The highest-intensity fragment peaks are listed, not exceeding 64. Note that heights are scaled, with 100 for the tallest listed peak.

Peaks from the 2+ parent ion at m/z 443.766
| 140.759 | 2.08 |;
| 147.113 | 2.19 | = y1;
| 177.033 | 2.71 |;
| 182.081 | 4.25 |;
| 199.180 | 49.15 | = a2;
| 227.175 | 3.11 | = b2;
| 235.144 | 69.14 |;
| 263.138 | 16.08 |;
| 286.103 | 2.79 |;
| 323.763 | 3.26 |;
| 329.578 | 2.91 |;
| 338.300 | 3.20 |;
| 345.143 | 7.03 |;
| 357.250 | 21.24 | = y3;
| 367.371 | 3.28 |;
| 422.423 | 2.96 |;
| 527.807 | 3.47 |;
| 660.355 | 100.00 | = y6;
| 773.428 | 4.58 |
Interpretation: LISESPIK (95%)
Elemental formula: C40H71N9O13
Explained intensity: 58%
Bonds covered: 3 of 7
From protein: Heterogeneous nuclear ribonucleoprotein K (HNRNPK, P61978)
Protein positions: 212-219
Species: Homo sapiens
Observed mass: 885.517 Da
Order not fixed by the main ion series: S3-S5, P6-I7

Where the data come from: In terms of species, the sample is from Homo sapiens. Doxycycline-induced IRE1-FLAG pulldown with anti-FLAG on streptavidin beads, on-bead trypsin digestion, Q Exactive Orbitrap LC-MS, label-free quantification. Experimental condition: strain: LS174T; material: colon epithelial cell line. Proteins were digested with trypsin. The instrument was Q Exactive. The software merged each recognised isotope cluster into one peak at charge 1.